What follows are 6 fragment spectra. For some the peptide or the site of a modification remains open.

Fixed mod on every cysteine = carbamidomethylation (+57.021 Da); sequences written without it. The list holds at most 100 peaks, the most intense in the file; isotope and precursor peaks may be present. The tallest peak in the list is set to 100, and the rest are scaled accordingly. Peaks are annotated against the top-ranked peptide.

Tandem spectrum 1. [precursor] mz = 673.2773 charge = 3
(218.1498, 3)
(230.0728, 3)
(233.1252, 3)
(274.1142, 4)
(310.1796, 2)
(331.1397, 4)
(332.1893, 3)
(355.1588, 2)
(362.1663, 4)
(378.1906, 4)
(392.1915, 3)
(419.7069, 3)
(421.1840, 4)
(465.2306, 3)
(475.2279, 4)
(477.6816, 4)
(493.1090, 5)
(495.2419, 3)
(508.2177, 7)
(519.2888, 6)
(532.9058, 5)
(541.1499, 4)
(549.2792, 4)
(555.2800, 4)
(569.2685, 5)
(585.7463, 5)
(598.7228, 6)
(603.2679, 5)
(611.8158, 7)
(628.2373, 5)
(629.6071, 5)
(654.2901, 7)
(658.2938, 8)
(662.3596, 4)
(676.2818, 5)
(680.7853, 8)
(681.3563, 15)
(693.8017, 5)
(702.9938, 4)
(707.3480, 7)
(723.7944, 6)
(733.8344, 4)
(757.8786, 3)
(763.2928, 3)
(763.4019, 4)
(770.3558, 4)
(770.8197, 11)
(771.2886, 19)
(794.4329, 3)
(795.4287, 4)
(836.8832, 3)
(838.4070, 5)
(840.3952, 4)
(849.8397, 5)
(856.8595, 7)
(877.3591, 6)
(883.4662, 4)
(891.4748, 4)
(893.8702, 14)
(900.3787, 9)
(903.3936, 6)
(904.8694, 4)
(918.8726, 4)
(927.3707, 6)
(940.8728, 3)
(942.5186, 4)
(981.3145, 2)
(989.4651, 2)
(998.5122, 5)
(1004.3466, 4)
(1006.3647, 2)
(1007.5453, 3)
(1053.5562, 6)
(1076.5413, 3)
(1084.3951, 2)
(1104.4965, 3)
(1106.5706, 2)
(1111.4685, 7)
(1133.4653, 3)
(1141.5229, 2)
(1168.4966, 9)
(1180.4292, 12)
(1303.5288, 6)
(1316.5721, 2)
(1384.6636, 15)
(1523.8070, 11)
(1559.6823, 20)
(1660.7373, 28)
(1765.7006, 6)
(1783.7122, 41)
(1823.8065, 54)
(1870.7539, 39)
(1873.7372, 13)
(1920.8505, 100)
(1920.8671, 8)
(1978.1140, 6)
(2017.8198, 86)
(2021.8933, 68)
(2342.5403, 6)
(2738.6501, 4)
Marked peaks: -
Proposed sequence: unknown

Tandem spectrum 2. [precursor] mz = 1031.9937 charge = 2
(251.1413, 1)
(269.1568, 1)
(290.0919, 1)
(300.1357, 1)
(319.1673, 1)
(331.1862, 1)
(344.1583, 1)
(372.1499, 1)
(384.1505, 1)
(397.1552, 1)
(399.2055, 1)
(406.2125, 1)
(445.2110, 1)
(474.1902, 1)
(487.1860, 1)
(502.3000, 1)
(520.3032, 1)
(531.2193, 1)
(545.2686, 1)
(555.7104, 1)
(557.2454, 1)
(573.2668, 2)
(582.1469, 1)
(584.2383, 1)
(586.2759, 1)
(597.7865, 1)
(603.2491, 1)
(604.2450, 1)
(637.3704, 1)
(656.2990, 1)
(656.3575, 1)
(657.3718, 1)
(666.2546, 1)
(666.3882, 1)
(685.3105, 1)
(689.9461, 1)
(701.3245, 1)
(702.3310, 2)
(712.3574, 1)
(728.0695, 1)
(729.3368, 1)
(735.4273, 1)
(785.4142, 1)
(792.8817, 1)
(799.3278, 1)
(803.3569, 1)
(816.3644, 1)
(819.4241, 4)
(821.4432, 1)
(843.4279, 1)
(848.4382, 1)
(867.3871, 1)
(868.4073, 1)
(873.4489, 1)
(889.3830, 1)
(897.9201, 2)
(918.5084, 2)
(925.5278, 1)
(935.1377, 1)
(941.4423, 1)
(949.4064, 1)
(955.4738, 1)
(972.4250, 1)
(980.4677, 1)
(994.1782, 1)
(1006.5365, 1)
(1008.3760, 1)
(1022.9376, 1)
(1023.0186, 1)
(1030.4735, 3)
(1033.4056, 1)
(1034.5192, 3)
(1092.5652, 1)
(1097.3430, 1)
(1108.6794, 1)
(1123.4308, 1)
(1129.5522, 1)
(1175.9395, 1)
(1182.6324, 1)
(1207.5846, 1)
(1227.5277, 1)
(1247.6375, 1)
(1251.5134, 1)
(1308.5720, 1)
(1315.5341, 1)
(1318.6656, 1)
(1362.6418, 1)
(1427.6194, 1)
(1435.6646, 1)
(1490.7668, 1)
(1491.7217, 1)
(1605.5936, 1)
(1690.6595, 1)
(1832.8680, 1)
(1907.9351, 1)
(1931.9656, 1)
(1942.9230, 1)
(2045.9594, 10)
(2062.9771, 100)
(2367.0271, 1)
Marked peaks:
269.1568	y2 +LH
406.2125	y3 +H
656.3575	y5 +HI
819.4241	y6 +Y
918.5084	y7 +V
1247.6375	y11
1362.6418	y12 +D
867.3871	y16++
1832.8680	y17 +V
573.2668	b5
701.3245	b7 +GA
816.3644	b8 +D
897.9201	b17++
799.3278	b8-NH3
1227.5277	b13-NH3
889.3830	b17-NH3++
545.2686	a5
2062.9771	p
Proposed sequence: MVVNEGADGGQSVYHIHLH (confidence 0.90)
Modifications: none | Bond coverage: 10 of 18 | Protein's organism: Mus musculus

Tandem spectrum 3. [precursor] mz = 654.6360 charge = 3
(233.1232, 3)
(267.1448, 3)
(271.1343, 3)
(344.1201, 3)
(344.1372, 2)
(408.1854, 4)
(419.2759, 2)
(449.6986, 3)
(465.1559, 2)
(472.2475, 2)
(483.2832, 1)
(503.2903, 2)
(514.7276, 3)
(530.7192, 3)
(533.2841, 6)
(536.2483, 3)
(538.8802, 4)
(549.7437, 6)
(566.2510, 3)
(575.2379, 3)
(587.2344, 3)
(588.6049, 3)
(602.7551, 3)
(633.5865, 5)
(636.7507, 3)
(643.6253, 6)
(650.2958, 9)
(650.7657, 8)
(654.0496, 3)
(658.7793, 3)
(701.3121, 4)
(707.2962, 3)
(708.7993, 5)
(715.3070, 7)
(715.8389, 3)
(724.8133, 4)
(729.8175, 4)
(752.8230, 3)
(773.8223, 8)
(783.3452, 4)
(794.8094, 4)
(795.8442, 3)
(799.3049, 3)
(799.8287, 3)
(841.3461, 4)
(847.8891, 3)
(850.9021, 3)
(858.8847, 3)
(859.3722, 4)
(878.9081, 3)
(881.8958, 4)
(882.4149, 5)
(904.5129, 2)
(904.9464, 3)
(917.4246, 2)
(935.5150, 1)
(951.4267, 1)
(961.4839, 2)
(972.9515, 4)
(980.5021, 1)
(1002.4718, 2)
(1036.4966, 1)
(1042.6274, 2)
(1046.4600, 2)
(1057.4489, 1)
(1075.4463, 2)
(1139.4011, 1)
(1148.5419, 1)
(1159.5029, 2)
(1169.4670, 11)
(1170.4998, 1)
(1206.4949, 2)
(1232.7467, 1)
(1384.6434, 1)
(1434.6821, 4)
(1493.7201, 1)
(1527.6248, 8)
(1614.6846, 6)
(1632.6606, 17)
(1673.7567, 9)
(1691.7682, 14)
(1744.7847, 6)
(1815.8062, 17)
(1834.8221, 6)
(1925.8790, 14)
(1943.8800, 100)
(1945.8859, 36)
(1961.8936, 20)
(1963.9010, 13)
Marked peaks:
533.2841	y5
267.1448	y5++
1075.4463	y9
1434.6821	y12 +VLF
1691.7682	y14 +PC
881.8958	y15++ +A
917.4246	y16++ +A
1744.7847	b15
1815.8062	b16 +A
1057.4489	y9-H2O
602.7551	y10-H2O++
1673.7567	y14-H2O
1169.4670	b10-H2O
1527.6248	b13-NH3
1961.8936	p
Proposed sequence: QAAPCVLFFDELDSIAK with a calcium ion in place of two protons (+37.947 Da) (unlocalised) (confidence 0.90)
Protein's organism: Mus musculus

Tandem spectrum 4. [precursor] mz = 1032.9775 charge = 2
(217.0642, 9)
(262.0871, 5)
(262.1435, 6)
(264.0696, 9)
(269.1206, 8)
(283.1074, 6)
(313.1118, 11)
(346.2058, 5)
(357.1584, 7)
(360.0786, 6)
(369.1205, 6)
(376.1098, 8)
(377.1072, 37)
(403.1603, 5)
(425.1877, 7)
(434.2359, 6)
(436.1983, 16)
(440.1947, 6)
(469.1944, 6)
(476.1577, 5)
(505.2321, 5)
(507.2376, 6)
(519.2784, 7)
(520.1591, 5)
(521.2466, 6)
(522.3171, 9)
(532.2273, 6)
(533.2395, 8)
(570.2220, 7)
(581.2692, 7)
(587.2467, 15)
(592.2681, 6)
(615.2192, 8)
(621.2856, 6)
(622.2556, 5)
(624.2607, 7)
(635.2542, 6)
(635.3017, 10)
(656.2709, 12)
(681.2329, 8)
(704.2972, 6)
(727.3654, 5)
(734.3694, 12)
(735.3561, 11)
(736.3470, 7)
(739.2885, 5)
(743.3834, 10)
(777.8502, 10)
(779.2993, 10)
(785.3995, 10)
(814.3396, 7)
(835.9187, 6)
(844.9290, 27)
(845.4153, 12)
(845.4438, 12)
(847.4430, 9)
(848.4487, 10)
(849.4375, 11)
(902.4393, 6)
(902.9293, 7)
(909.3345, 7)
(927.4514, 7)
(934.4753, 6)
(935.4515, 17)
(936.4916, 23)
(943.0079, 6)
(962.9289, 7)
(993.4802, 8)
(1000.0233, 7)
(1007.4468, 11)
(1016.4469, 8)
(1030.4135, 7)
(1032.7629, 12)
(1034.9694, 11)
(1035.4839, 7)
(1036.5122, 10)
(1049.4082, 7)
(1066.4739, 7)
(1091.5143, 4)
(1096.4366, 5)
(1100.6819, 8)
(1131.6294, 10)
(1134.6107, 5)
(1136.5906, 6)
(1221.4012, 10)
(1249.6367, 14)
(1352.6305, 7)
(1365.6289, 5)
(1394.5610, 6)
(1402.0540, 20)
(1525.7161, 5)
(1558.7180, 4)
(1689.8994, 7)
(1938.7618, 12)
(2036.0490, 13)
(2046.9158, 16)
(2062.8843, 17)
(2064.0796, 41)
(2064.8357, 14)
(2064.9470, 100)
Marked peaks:
262.1435	y2 +DK
436.1983	y4 +SS
507.2376	y5 +A
621.2856	y6 +N
734.3694	y7 +L
847.4430	y8 +L
934.4753	y9 +S
1134.6107	y11 +VT
1249.6367	y12 +N(+0.98)
844.9290	y16++
902.4393	y17++ +D
262.0871	b2 +NM(+15.99)
377.1072	b3 +D
587.2467	b5 +PL
1030.4135	b9
1558.7180	b14
835.9187	y16-H2O++
570.2220	b5-NH3
2064.9470	p
Proposed sequence: NM(+15.99)DPLNDN(+0.98)VTSLLNASSDK (confidence 0.95)
Modifications: oxidation on M2 and deamidation on N8 | Bond coverage: 13 of 18 | Protein's organism: Mus musculus

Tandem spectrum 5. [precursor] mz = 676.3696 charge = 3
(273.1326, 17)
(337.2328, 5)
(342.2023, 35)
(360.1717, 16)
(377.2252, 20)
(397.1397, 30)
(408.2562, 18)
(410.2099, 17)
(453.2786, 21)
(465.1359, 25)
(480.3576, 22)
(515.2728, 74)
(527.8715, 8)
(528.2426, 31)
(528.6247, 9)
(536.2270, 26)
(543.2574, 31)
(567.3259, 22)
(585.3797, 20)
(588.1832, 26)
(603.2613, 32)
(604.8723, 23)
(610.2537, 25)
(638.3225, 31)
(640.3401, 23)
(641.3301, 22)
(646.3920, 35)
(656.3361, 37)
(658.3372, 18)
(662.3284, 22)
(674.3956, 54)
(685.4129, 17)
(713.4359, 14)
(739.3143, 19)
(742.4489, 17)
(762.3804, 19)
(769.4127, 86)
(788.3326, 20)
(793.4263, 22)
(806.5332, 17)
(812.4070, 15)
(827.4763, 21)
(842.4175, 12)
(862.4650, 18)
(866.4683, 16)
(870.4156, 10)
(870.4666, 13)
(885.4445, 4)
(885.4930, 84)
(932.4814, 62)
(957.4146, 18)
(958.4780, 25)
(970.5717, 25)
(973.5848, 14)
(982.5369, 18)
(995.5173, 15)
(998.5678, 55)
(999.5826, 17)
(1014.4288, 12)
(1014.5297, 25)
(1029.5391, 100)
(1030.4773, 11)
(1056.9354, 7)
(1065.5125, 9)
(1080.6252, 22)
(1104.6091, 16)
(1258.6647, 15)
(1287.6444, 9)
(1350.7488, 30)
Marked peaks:
543.2574	y5
656.3361	y6 +I
769.4127	y7 +L
932.4814	y8 +Y
1029.5391	y9 +P
515.2728	y9++
674.3956	b6
885.4930	b8 +PN
998.5678	b9 +L
1258.6647	b11 +PY
410.2099	y4-H2O
638.3225	y6-H2O
377.2252	b7-H2O++
646.3920	a6
970.5717	a9
342.2023	internal LID
Proposed sequence: KLGLDFPNLPYLIDGSHK (confidence 0.90)
Modifications: none | Bond coverage: 7 of 17

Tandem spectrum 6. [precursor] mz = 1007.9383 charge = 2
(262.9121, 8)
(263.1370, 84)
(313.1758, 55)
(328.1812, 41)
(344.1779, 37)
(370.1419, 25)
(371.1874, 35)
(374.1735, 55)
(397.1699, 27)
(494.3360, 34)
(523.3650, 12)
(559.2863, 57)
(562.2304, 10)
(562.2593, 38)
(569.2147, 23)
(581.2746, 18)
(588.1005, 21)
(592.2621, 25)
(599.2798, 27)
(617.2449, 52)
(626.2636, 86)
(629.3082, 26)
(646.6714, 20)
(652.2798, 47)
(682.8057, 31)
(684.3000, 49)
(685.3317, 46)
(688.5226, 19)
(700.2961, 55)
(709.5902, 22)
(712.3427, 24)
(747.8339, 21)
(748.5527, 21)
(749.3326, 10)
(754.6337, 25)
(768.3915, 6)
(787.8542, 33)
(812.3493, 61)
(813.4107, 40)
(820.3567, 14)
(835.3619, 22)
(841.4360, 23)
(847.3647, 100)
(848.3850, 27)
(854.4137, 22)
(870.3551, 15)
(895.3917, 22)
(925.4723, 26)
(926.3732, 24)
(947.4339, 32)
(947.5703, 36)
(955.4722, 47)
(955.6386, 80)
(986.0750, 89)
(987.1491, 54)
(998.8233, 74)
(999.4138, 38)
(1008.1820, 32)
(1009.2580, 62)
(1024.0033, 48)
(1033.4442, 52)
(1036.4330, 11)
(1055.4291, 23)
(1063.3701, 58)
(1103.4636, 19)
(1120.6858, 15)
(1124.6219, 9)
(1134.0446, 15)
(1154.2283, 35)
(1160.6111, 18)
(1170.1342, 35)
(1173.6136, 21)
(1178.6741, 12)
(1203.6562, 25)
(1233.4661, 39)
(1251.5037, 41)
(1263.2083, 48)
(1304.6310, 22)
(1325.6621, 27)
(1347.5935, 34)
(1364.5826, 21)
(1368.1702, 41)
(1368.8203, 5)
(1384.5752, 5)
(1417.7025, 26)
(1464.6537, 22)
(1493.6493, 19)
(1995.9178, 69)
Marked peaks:
263.1370	y2 +PF
895.3917	y8
700.2961	b6
847.3647	b7 +F
1033.4442	b9 +GE
1251.5037	b11 +SM
1364.5826	b12 +I
1493.6493	b13 +E
569.2147	b5-H2O
1103.4636	b10-NH3
1347.5935	b12-NH3
999.4138	p-NH3++
Proposed sequence: CQPNSIFGESMIEMGAPF (confidence 0.85) / none of these (confidence 0.15)
Modifications: only the fixed ones | Bond coverage: 8 of 17 | Protein's organism: Mus musculus

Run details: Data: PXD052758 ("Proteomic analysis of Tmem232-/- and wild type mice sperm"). Material from Mus musculus was analysed. Digestion was done with trypsin. Acquisition instrument: timsTOF Pro. These are deconvoluted peaks, so an ion of higher charge, the precursor included, can appear at its 1+ m/z.